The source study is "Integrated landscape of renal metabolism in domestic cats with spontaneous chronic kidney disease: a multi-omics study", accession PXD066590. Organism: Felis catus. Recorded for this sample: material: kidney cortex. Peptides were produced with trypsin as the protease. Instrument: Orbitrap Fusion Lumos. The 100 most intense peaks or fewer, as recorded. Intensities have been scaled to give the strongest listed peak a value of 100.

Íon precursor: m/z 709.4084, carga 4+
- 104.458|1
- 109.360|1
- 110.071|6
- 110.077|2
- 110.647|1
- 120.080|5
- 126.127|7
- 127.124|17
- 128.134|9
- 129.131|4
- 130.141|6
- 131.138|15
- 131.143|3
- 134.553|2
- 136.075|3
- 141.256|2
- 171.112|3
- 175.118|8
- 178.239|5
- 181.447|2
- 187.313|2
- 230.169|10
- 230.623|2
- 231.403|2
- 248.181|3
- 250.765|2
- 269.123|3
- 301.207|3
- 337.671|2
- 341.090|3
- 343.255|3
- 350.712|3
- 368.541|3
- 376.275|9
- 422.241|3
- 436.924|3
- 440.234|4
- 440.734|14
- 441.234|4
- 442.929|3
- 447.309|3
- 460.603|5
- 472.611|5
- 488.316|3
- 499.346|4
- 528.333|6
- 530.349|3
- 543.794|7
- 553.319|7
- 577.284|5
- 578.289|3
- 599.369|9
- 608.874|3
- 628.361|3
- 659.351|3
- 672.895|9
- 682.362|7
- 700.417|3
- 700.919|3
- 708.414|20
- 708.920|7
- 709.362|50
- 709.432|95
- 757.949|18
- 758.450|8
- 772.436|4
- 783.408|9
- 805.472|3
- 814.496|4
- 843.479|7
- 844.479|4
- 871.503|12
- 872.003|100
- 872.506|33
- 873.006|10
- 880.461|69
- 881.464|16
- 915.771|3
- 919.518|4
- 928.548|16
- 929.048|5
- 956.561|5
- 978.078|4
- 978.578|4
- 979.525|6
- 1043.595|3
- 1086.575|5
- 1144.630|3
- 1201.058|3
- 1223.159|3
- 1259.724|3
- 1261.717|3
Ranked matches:
1. (tmt)-AGGLATTGK(tmt)EAVLDIVPTEIHQR: 0.99
Chemical formula: C119[13C]8H214N32[15N]2O38
Monoisotopic mass: 2833.6067 Da
Share of listed intensity explained: 56%
Bonds covered: 15 of 22
From protein: Fructose-1,6-bisphosphatase 1 (FBP1, A0ABI7WF20)
Annotation: 110.07 (Imm-H); 126.13 (tag reporter); 127.12 (tag reporter); 128.13 (tag reporter); 129.13 (tag reporter); 130.14 (tag reporter); 131.14 (tag reporter); 131.14 (tag reporter); 171.11 (int(GL)); 175.12 (y1); 230.17 (intact tag); 301.21 (b1); 440.23 (y3); 440.73 (y7++); 441.23 (int(PTEI)); 528.33 (b4); 553.32 (y4); 578.29 (int(PTEIH)); 599.37 (b5); 672.90 (b10++); 682.36 (y5); 700.42 (b6); 757.95 (b12++); 758.45 (b12++ iso1); 783.41 (y6); 814.50 (b13++); 872.00 (b14++); 872.51 (b14++ iso1); 873.01 (b14++ iso2); 880.46 (y7); 881.46 (y7 iso1); 928.55 (b15++); 929.05 (b15++ iso1); 978.08 (b16++); 978.58 (b16++ iso1); 979.53 (y8)